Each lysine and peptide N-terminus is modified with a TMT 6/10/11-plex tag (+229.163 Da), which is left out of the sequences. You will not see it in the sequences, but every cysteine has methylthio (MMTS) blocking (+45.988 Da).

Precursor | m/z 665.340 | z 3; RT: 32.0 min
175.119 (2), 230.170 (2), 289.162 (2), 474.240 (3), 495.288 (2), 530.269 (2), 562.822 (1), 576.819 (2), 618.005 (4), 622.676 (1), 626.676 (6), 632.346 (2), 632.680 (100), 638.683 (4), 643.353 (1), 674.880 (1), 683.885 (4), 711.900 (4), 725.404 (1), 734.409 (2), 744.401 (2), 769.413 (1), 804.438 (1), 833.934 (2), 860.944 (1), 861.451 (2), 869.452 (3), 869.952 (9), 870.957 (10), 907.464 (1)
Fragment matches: 632.680 p-98^3 | 711.900 y11-98^2 | 683.885 b8^2 | 474.240 b2 | 576.819 b6^2 | 734.409 b9^2 | 230.170 tag ion | 175.119 y1 | 530.269 y5-98 | 495.288 b5^2 | 744.401 y7-98 | 289.162 y2 | 769.413 y12-98^2 | 725.404 b9-18^2 | 907.464 y8-98 | 674.880 b8-18^2 | 804.438 b11-98^2 | 643.353 y6-98
Proposed peptides: {"EDKGTYTITAS[Phospho]NR": "medium, 65%", "EDKGTYTIT[Phospho]ASNR": "very low, 30%"}
Localization is not certain.
Protein: Titin (Ttn, A2ASS6) | Residues: 17259-17271 | Taxon: Mus musculus | Neutral mass: 1992.998 Da

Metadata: organism=Mus musculus. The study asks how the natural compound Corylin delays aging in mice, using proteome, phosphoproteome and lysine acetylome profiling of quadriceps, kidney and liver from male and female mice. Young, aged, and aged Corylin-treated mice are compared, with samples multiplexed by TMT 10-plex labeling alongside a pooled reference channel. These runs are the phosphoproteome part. Enzymatic digestion was performed using trypsin. Spectra were acquired on Orbitrap Fusion Lumos.